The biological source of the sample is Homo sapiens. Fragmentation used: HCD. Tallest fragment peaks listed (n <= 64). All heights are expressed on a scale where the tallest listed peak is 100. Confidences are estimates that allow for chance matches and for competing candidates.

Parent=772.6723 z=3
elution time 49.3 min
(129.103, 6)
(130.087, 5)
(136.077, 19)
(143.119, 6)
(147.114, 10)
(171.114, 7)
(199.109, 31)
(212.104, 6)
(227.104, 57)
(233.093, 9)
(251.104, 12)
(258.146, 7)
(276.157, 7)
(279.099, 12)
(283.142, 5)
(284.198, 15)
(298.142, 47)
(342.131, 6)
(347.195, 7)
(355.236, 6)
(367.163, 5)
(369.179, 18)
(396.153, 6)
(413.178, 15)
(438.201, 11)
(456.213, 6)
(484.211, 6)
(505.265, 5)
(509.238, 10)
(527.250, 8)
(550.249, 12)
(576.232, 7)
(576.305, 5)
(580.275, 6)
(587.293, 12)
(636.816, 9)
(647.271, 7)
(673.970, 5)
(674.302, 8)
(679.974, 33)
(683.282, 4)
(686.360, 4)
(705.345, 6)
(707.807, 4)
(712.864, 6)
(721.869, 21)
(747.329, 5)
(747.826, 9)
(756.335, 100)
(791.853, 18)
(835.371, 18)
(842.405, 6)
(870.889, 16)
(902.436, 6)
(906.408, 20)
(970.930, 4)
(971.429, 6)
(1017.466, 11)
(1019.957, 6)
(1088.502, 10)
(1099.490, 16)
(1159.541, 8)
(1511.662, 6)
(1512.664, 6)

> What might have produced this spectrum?
YDPEAASAPGSGNPC(+57.02)HEASAAQ(+0.98)K [very high, 99%]

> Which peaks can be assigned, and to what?
y1-H2O (129.103), y1-NH3 (130.087), immonium Y (136.077), y1 (147.114), internal PE-CO (199.109), internal NP (212.104), internal PE (227.104), a2 (251.104), y2-H2O (258.146), y2 (276.157), b2 (279.099), internal PEA (298.142), internal DPE (342.131), y3 (347.195), internal PEAA (369.179), internal PGSGN (413.178), internal PEAAS (456.213), y5 (505.265), internal PEAASA (527.250), y10++ (550.249), b5 (576.232), y6 (576.305), b6 (647.271), y21+++ (679.974), y7 (705.345), y14++ (707.807), y15-H2O++ (747.329), y15-NH3++ (747.826), y15++ (756.335), y16++ (791.853), y17++ (835.371), y8 (842.405), y18++ (870.889), y19++ (906.408), y20++ (970.930), y20++ 13C (971.429), y10 (1099.490), y15 (1511.662), y15 13C (1512.664)